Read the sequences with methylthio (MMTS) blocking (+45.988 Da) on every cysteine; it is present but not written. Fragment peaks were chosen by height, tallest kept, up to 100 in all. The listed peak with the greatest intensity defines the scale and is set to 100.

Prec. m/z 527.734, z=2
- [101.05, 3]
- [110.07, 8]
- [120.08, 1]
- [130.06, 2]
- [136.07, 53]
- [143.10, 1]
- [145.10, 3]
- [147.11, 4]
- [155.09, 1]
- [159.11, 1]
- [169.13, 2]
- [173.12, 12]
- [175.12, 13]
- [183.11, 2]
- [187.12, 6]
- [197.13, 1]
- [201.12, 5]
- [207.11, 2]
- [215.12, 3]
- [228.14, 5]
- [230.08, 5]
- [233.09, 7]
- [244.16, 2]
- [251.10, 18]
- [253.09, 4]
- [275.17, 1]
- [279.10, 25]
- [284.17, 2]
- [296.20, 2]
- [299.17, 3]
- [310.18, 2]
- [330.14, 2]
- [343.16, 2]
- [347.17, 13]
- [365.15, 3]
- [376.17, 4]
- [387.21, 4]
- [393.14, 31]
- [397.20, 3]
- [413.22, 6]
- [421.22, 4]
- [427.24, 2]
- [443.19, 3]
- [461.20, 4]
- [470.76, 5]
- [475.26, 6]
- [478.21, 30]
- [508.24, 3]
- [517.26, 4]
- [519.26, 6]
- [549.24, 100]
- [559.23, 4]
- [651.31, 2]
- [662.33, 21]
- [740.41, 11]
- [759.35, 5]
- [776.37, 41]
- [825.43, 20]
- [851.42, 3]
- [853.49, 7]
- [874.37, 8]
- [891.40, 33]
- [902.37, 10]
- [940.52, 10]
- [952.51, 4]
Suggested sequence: YDNIAMGDR
Probability: 99%
Modified residues: none
Calculated mass: 1053.4549 Da
Cleavages seen: 7 of 8
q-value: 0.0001
Neutral mass: 1053.453 Da
Stretches of unproven order: G7-D8
Labelled peaks:
  175.12 y1
  347.17 y3
  478.21 y4
  549.24 y5
  662.33 y6
  776.37 y7
  891.40 y8
  279.10 b2
  393.14 b3
  330.14 y3-NH3
  759.35 y7-NH3
  874.37 y8-NH3
  251.10 a2
  365.15 a3
  299.17 int NIA
  343.16 int DNI
  136.07 Y immonium

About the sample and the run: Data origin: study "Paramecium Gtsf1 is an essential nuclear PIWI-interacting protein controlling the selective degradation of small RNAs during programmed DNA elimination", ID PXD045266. Derived from Paramecium triaurelia. Sample details: strain: 51; material: whole cells; time: about 1.5 h before onset of autogamy; extract: anti-FLAG immunoprecipitation. The digestion used trypsin. The data come from LTQ Orbitrap Elite.